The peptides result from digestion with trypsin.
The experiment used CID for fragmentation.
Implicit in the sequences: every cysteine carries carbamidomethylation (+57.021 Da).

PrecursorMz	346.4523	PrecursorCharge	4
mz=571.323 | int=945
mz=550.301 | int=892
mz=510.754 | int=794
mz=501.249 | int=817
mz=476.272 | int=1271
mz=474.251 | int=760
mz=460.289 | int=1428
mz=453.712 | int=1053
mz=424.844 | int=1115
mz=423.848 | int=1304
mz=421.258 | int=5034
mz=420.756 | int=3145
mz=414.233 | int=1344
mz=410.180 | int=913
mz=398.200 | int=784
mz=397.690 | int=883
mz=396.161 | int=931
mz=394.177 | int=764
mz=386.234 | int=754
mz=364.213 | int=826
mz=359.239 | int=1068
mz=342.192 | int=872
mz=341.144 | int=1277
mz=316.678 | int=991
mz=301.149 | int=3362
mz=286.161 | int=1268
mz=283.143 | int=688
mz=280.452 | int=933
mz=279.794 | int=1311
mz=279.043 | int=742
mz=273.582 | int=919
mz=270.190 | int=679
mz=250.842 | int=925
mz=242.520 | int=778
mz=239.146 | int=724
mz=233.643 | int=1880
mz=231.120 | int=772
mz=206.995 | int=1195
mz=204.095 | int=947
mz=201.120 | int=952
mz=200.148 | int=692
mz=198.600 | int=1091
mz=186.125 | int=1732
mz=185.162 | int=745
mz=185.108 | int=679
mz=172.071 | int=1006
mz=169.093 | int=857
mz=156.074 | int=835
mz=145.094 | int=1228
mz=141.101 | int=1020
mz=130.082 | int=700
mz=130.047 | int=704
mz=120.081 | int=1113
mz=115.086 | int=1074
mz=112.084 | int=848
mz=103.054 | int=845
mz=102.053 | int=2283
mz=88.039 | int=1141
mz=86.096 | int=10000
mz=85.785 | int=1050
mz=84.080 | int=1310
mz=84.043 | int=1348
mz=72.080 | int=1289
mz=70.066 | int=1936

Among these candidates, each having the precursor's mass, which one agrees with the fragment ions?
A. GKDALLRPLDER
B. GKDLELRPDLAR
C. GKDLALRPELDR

Final answer: B, GKDLELRPDLAR. The counts of b and y ions that match are 2 for A, 9 for B and 3 for C.

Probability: 99%
Explained peaks: 86.096 = immonium L/I | 301.149 = b3 | 420.756 = y7(2+) | 102.053 = immonium E | 70.066 = immonium P | 186.125 = b2 | 84.043 = immonium E-H2O | 414.233 = b4 | 84.080 = immonium K-NH3 | 476.272 = y8-H2O(2+) | 286.161 = y5(2+) | 88.039 = immonium D | 359.239 = y3 | 571.323 = y5 | 342.192 = b9(3+) | 364.213 = y6(2+) | 283.143 = b3-H2O